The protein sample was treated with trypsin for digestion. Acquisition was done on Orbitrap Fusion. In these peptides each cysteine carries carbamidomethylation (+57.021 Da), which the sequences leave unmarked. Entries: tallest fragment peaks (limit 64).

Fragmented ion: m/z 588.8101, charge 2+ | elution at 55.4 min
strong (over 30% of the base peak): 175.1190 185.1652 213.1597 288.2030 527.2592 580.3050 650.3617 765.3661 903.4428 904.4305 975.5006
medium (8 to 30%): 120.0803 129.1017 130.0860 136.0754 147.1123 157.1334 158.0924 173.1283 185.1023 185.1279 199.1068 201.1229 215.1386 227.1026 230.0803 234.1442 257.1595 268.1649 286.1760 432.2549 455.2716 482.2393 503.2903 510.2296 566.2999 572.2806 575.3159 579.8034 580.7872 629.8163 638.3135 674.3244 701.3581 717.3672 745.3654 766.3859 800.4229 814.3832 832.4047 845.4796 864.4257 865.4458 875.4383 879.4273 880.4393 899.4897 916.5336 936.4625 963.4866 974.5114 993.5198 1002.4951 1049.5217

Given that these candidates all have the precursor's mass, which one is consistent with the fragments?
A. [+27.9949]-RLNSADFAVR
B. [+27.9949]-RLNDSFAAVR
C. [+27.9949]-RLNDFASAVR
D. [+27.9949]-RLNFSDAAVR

Candidate C: [+27.9949]-RLNDFASAVR. Matched b and y ion counts: 6 for A, 8 for B, 12 for C and 6 for D.

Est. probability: 85%
Peak annotations: 120.0803 -> immonium F, 158.0924 -> y1-NH3, 175.1190 -> y1, 185.1023 -> b1, 257.1595 -> y2-NH3, 432.2549 -> y4, 503.2903 -> y5, 510.2296 -> b4-NH3, 527.2592 -> b4, 579.8034 -> precursor-H2O^2, 580.3050 -> precursor-NH3^2, 650.3617 -> y6, 674.3244 -> b5, 717.3672 -> a6, 745.3654 -> b6, 814.3832 -> b7-H2O, 832.4047 -> b7, 875.4383 -> a8, 879.4273 -> y8, 903.4428 -> b8, 974.5114 -> y9-H2O, 975.5006 -> y9-NH3, 1002.4951 -> b9